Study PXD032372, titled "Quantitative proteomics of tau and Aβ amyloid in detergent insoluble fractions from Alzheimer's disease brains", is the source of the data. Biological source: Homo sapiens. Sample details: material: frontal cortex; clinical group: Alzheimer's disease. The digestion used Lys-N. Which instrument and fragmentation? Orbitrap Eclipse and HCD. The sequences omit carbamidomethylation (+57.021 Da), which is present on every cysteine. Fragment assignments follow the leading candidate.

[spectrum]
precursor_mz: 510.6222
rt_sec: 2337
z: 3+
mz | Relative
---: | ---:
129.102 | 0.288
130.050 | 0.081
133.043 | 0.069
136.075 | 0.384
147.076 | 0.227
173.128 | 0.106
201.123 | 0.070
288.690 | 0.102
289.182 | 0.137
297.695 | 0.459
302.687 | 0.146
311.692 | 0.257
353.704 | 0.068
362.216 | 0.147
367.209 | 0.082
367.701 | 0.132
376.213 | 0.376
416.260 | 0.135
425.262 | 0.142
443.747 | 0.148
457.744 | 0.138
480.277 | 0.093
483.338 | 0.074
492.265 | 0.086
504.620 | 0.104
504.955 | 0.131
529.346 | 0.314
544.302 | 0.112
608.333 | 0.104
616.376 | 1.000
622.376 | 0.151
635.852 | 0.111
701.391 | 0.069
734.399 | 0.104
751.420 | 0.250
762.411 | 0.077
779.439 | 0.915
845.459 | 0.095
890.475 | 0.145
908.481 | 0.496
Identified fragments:
147.076,y1 +Q
416.260,y3 +RI
529.346,y4 +L
616.376,y5 +S
779.439,y6 +Y
908.481,y7 +E
622.376,b5
311.692,b5^2+
751.420,b6 +E
376.213,b6^2+
457.744,b7^2+ +Y
635.852,b10^2+ +SLR
130.050,y1-17
762.411,y6-17
890.475,y7-18
492.265,b4-17
302.687,b5-18^2+
734.399,b6-17
367.209,b6-18^2+
367.701,b6-17^2+
504.620,precursor-18^3+
173.128,internal SL-28
201.123,internal SL
136.075,imm Y
504.955,precursor-18^3+ isotope
Candidate peptides:
1. KRHSLEYSLRIQ [0.99]
Modified residues: none
Chemical formula: C67H112N22O19
Backbone bonds with an ion: 7 of 11
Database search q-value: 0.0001
Taxon: Homo sapiens
Observed mass: 1528.845 Da